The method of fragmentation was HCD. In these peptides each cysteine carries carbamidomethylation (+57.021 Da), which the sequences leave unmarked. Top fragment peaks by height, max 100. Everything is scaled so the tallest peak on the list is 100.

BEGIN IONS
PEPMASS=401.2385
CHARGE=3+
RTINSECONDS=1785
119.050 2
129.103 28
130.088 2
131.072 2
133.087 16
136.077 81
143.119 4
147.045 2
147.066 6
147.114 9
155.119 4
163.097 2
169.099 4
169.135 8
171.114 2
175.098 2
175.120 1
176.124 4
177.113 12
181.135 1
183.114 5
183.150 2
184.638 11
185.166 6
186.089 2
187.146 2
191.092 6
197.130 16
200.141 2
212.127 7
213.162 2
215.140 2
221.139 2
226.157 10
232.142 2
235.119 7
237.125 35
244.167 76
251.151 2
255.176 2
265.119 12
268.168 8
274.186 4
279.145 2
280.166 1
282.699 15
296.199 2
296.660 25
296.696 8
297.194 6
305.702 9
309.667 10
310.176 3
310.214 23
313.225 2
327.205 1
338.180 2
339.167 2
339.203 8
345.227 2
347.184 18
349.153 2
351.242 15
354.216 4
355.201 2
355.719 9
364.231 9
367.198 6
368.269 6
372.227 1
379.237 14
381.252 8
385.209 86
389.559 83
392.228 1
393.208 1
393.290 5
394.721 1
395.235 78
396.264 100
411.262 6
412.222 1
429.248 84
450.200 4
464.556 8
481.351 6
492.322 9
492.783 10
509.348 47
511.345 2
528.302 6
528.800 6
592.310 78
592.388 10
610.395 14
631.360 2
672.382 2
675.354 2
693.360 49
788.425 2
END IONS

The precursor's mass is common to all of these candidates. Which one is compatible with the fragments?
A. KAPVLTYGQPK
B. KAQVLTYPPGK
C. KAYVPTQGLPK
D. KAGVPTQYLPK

A; KAPVLTYGQPK. Tally of matched b and y ions: 16 for A, 3 for B, 7 for C and 4 for D.

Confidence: secure, 99%
Peak labels:
396.264 b4
429.248 y4
136.077 imm. Y
395.235 parent-H2O³⁺
592.310 y5
244.167 y2
693.360 y6
509.348 b5
237.125 internal TY-CO
129.103 y1-H2O
296.660 y5²⁺
310.214 internal PVL
347.184 y6²⁺
197.130 internal PV
610.395 b6
379.237 b4-NH3
265.119 internal TY
592.388 b6-H2O
492.783 y9-H2O²⁺
226.157 y2-H2O
305.702 b6²⁺
492.322 b5-NH3
147.114 y1
169.135 internal PV-CO
381.252 internal APVL
268.168 internal APV
296.696 b6-H2O²⁺
368.269 a4
481.351 a5
528.800 b10²⁺ isotope
185.166 internal VL-CO
411.262 internal PVLT
297.194 b3
528.302 b10²⁺
183.114 b2-NH3
450.200 internal TYGQ
169.099 internal AP
354.216 y3-H2O
215.140 internal LT
355.201 y3-NH3
200.141 b2
675.354 y6-H2O
349.153 internal YGQ
338.180 y6-H2O²⁺
186.089 internal GQ
187.146 internal LT-CO
130.088 y1-NH3
213.162 internal VL
255.176 b5²⁺
412.222 y4-NH3
372.227 y3
394.721 y7-H2O²⁺
280.166 b3-NH3